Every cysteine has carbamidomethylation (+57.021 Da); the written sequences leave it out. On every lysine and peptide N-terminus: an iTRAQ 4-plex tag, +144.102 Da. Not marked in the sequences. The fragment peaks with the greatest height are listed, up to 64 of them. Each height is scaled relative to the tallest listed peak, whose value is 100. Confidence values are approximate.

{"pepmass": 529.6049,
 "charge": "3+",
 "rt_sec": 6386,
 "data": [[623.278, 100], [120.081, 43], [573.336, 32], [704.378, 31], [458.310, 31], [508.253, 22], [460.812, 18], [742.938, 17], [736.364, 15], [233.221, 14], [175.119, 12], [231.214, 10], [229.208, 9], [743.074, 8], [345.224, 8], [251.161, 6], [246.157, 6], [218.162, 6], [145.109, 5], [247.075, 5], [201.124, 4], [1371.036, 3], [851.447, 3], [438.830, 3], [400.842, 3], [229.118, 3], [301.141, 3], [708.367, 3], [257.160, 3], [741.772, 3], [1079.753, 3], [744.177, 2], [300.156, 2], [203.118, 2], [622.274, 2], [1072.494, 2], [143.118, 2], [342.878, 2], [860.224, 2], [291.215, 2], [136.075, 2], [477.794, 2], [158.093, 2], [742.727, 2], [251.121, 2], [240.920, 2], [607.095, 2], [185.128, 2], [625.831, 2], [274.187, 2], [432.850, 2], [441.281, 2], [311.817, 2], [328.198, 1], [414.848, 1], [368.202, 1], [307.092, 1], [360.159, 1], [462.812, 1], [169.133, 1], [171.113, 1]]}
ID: TFDDLFMDLAVR
Certainty: confident, 99%
Modified residues: only the fixed ones; Molecular formula: C69[13C]3H111N16[15N]O21S; Precursor mass error: -0.2 ppm; Share of listed intensity explained: 72%; Backbone bonds with an ion: 10 of 11; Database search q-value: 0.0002; Observed mass: 1585.793 Da; Order not fixed by the main ion series: F2-D3
Fragment ions:
| m/z | ion |
|---|---|
| 175.119 | y1 |
| 274.187 | y2 |
| 345.224 | y3 |
| 458.310 | y4 |
| 573.336 | y5 |
| 704.378 | y6 |
| 851.447 | y7 |
| 246.157 | b1 |
| 508.253 | b3 |
| 623.278 | b4 |
| 736.364 | b5 |
| 158.093 | y1-NH3 |
| 257.160 | y2-NH3 |
| 328.198 | y3-NH3 |
| 441.281 | y4-NH3 |
| 218.162 | a1 |
| 708.367 | a5 |
| 143.118 | int AV-CO |
| 171.113 | int AV |
| 185.128 | int LA |
| 201.124 | int DL-CO |
| 229.118 | int DL |
| 247.075 | int MD |
| 300.156 | int DLA |
| 360.159 | int MDL |
| 120.081 | imm(F) |
| 145.109 | tag ion |

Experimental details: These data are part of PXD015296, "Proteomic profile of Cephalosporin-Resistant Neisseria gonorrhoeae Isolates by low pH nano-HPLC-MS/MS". The analysed material came from Neisseria gonorrhoeae. Experimental condition: material: cells; medium: GC agar; time: 20 h growth; extract: whole-cell lysate, tryptic peptides; itraq channels: reference strain ATCC 49226 (114) and three cephalosporin-resistant clinical isolates (115, 116, 117). Peptides were produced with trypsin as the protease. Note that the instrument was Q Exactive.